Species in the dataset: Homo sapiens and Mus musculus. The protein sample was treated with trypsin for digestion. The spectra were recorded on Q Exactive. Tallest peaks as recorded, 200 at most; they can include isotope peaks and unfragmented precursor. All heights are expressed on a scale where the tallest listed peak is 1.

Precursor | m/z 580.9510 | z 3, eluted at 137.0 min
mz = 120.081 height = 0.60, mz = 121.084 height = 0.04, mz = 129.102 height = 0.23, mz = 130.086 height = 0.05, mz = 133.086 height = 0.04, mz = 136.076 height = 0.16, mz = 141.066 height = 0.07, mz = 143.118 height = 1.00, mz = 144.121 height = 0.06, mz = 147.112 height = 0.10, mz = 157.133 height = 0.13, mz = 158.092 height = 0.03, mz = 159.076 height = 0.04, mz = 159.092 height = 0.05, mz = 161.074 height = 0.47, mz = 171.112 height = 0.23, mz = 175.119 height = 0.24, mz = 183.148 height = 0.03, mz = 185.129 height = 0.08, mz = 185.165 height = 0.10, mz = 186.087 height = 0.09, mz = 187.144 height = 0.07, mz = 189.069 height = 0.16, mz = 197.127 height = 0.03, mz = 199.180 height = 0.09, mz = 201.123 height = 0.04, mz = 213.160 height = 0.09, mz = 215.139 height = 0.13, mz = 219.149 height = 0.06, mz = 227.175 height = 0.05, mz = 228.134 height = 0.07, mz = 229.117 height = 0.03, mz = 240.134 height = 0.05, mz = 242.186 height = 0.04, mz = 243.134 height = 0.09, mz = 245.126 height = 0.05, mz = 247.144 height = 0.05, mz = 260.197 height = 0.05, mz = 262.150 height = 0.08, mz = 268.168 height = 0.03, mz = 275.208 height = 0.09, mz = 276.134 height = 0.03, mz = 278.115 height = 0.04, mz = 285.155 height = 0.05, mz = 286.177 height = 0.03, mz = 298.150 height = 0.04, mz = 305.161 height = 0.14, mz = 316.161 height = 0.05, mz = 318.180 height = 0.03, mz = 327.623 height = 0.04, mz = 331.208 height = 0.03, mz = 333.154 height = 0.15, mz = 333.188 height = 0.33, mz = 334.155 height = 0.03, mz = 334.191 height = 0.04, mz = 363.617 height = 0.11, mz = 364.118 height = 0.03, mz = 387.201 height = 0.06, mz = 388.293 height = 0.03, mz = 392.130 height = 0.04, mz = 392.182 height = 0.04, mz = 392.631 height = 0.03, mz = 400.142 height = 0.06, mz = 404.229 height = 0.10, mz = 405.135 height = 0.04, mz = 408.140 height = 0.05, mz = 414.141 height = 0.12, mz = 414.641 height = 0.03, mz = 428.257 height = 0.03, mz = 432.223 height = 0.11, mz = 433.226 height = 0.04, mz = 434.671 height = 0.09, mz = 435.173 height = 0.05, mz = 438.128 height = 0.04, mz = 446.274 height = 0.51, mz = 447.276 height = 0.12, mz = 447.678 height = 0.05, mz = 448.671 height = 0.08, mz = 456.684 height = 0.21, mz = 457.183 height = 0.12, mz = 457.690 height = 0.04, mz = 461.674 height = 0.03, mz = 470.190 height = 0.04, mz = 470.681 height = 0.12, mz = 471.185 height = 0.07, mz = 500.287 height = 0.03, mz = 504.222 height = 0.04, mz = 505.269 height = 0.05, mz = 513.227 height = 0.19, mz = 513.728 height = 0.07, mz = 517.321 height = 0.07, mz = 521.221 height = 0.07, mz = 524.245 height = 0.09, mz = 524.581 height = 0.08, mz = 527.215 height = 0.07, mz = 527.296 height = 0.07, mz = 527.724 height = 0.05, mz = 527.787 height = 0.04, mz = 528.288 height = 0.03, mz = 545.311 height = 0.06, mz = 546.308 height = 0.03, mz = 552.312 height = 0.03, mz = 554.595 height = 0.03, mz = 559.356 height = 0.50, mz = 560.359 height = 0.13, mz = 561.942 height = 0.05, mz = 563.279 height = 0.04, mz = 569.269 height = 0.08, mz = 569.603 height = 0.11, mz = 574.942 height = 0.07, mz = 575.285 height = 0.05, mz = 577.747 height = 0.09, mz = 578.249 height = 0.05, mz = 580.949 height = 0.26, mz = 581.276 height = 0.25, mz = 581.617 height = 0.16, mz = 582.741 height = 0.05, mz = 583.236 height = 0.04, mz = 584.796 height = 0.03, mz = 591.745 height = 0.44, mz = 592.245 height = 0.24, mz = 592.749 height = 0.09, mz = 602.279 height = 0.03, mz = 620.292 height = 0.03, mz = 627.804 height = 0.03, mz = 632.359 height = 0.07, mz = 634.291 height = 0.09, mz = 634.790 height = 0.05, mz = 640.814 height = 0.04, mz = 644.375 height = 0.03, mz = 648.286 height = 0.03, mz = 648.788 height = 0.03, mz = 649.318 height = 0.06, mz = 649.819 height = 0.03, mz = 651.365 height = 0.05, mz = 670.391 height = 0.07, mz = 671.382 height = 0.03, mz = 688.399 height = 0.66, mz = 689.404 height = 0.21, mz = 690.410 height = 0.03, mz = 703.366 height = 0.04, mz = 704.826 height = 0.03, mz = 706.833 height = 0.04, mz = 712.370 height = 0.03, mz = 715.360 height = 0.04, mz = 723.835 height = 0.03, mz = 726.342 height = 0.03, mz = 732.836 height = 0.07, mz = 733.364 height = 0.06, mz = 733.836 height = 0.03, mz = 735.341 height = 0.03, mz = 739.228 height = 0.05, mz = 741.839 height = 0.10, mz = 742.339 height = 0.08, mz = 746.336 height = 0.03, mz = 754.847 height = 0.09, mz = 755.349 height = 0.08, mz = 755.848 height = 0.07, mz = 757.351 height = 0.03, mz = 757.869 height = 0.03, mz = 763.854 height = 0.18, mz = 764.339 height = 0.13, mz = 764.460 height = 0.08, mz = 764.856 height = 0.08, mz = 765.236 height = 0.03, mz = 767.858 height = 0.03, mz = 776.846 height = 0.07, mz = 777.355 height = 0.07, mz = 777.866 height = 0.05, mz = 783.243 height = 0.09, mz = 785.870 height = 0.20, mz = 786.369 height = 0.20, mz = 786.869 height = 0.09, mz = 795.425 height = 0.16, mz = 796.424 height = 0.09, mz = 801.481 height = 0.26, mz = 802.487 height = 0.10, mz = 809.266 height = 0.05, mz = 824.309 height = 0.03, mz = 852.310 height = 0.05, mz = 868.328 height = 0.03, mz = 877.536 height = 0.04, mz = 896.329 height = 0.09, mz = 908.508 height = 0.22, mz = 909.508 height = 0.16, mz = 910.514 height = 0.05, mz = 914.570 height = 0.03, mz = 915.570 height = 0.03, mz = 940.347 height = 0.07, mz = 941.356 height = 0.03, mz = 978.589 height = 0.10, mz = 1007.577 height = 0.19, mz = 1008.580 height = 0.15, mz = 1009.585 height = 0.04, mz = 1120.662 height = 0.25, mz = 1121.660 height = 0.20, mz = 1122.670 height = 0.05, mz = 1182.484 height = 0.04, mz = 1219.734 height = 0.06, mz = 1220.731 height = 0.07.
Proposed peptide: GLGTDEDTLIEILASR, carrying a calcium ion in place of two protons (+37.947 Da) at an undetermined site
Confidence: fairly confident, 90%
Protein's organism: Homo sapiens | Precursor neutral mass: 1739.831 Da
Marked peaks: 143.118 is a2; 688.399 is y6; 446.274 is y4; 559.356 is y5; 333.188 is y3; 801.481 is y7; 580.949 is prec+++; 175.119 is y1; 171.112 is b2; 689.404 is y6 isotope; 785.870 is y14++; 786.369 is y14++ isotope; 560.359 is y5 isotope; 447.276 is y4 isotope; 802.487 is y7 isotope; 786.869 is y14++ 2nd isotope; 524.245 is y14+++; 262.150 is y2; 524.581 is y14+++ isotope; 777.355 is y14-NH3++; 670.391 is y6-H2O; 228.134 is b3; 940.347 is b9; 574.942 is prec-H2O+++; 144.121 is a2 isotope; 649.318 is y11++; 316.161 is y3-NH3; 809.266 is b8-H2O; 561.942 is y15+++; 245.126 is y2-NH3; 1182.484 is b11; 334.191 is y3 isotope; 706.833 is y12++; 690.410 is y6 2nd isotope; 584.796 is y10++; 158.092 is y1-NH3; 757.351 is y13++; 428.257 is y4-H2O; 649.819 is y11++ isotope; 941.356 is b9 isotope; 914.570 is y8; 915.570 is y8 isotope